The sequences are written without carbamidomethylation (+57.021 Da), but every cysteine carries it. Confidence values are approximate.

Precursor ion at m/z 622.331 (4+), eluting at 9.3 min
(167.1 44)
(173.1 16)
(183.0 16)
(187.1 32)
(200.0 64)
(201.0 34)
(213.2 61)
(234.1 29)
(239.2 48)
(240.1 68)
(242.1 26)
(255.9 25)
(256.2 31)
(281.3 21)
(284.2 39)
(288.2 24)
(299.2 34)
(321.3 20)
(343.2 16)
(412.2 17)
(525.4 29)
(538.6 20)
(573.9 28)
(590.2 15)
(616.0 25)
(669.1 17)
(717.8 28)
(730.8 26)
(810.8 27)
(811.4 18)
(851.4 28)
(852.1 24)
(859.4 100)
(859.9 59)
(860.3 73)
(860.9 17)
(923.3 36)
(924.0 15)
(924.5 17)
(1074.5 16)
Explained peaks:
b2-NH3	183.0
b2	200.0
y2	234.1
b3-H2O	281.3
b3	299.2
y3 or b6^2	321.3
y18^3	616.0
y14^2	717.8
y16^2	810.8
y17^2	859.4
y18^2 or b9	923.3
y10	1074.5
Potential peptides:
1. AKVTLQKPGESSGEGLRPQMASSK 90%
PTMs: none | Molecular formula: C104H180N32O36S | Bond coverage: 8 of 23 | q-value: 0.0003 | Species: Homo sapiens | Observed mass: 2485.295 Da | Order taken from the database: A1-K2, T4-Q6, G9-E10, S11-E14, G15-S22, S23-K24

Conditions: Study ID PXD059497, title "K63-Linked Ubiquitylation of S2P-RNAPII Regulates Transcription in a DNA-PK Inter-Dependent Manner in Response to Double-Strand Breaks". Sample origin: Homo sapiens. Conditions of this sample: strain: U2OS; material: cell lysate immunoprecipitate; treatment: untreated control; antibody: control IgG; extract: immunoprecipitation, on-bead digestion. The digesting enzyme was trypsin. Peptides were fragmented with HCD and the spectra were recorded on Orbitrap Fusion Lumos. Fragment m/z values are accurate only to about 0.5.